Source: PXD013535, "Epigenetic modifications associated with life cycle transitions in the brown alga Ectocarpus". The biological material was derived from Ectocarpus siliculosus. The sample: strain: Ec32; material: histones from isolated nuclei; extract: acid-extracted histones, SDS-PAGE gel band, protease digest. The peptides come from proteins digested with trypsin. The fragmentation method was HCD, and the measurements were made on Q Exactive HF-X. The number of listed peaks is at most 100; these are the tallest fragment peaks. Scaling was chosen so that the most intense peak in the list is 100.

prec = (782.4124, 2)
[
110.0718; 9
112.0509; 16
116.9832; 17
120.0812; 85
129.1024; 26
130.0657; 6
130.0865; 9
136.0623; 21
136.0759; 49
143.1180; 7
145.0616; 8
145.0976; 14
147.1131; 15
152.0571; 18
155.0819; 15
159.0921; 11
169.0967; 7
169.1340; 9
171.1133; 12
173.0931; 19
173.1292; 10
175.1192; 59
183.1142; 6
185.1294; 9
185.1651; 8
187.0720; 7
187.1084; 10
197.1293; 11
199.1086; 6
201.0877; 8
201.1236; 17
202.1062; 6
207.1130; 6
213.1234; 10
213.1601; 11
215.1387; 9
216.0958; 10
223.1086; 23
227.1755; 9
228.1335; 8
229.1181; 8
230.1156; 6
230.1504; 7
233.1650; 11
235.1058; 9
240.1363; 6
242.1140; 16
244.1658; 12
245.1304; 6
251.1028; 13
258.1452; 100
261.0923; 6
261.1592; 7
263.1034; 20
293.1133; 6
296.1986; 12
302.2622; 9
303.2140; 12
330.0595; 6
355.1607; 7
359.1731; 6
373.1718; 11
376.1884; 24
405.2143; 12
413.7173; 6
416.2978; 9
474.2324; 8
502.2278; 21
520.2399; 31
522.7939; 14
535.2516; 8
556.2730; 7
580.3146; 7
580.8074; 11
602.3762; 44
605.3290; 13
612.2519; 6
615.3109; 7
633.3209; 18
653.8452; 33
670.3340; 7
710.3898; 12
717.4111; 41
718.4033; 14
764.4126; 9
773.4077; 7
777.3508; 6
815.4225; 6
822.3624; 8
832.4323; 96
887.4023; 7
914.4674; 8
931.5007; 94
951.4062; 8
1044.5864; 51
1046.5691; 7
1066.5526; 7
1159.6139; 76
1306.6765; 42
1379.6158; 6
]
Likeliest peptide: SGLFDLVDDWLKR
How sure: firm, 99%
PTMs: none
Elemental formula: C72H110N18O21
Calculated monoisotopic mass: 1562.8093 Da
Precursor error: +0.6 ppm
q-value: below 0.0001
Source protein: Photosystem II D2 protein (psbD, D1J6Z4)
Protein positions: 11-23
Organism: Ectocarpus siliculosus
Neutral mass: 1562.810 Da
Labelled peaks: y1 175.12, y2 303.21, y3 416.30, y4 602.38, y5 717.41, y6 832.43, y7 931.50, y8 1044.59, y8^2 522.79, y9 1159.61, y9^2 580.31, y10 1306.68, y10^2 653.85, y11^2 710.39, b2 145.06, b3 258.15, b4 405.21, b5 520.24, b6 633.32, y7-17 914.47, b3-18 240.14, b5-18 502.23, b6-18 615.31, a3 230.15, a6 605.33, precursor-18^2 773.41, int. GL-28 143.12, int. GL 171.11, int. LV-28 185.17, int. DL-28 201.12, int. LV 213.16, int. DL 229.12, int. LF-28 233.17, int. FD-28 235.11, int. LF 261.16, int. FD 263.10, int. LFD 376.19, F immonium 120.08, W immonium 159.09